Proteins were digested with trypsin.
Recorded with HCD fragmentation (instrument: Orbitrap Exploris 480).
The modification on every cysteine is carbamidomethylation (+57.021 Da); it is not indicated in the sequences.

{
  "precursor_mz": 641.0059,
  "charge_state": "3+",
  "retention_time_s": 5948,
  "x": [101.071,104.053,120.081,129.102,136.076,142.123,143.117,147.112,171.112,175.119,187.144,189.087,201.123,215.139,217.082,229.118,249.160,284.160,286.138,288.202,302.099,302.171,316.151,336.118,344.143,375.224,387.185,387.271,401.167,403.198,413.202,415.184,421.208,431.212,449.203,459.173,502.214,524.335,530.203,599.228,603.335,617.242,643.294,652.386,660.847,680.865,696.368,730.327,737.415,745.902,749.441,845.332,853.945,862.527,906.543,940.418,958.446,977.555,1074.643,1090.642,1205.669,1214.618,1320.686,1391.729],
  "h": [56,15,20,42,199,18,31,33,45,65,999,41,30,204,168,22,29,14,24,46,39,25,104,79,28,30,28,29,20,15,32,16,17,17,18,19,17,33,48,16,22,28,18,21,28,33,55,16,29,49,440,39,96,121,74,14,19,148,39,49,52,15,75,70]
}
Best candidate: TISEVADDLDLPQHVLR, 99%
Modified residues: none
Precursor error: +0.3 ppm
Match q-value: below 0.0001
Precursor neutral mass: 1919.996 Da
Residues whose order the peaks leave open: T1-I2
Peak labels: 175.119: y1, 288.202: y2, 387.271: y3, 524.335: y4, 652.386: y5, 749.441: y6, 375.224: y6^2, 862.527: y7, 977.555: y8, 1090.642: y9, 1205.669: y10, 603.335: y10^2, 1320.686: y11, 660.847: y11^2, 1391.729: y12, 696.368: y12^2, 745.902: y13^2, 853.945: y15^2, 215.139: b2, 302.171: b3, 431.212: b4, 284.160: b3-18, 413.202: b4-18, 187.144: a2, 143.117: internal VA-28, 171.112: internal VA, 189.087: internal SE-28, 201.123: internal IS, 217.082: internal SE, 229.118: internal EV, 286.138: internal VAD, 302.099: internal ADD, 316.151: internal SEV, 344.143: internal DDL, 387.185: internal SEVA, 401.167: internal VADD, 415.184: internal EVAD, 459.173: internal DDLD, 101.071: imm. Q